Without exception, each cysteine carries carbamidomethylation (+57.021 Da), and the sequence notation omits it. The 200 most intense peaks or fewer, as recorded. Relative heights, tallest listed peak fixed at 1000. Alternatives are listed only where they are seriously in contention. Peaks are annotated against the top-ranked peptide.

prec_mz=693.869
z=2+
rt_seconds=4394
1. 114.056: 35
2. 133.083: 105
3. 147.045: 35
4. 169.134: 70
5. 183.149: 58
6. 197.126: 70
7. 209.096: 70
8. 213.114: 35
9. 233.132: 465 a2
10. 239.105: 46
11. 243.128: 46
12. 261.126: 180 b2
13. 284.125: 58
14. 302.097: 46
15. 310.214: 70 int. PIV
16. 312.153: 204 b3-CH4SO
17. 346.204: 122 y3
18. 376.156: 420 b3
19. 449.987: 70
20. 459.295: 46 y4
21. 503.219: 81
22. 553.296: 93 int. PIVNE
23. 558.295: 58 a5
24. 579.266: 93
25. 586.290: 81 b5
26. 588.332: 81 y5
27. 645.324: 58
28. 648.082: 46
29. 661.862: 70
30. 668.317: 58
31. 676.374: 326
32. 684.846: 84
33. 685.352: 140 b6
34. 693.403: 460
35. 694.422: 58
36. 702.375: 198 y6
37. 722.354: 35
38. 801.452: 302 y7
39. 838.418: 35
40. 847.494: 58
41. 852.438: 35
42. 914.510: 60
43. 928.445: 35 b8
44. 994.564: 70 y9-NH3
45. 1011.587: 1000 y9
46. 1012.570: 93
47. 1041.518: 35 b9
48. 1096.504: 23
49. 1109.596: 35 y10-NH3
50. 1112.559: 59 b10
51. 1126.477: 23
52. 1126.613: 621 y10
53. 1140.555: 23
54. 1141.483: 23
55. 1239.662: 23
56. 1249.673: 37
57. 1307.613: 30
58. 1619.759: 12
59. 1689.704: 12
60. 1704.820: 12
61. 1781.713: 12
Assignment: M[Oxidation]IDPIVNELAQK
Confidence in the match: confident, 99%
Modified residues: oxidation on M1
Formula: C60H103N15O20S
Theoretical neutral mass: 1385.7225 Da
Bonds covered: 8 of 11
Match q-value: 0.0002
Measured neutral mass: 1385.723 Da
Order not shown by the fragments: M1-I2, P4-I5, Q11-K12

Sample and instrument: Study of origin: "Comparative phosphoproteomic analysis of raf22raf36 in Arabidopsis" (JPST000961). Sample species: Arabidopsis thaliana. The protein sample was treated with trypsin for digestion. Mass spectrometer used: TripleTOF 5600.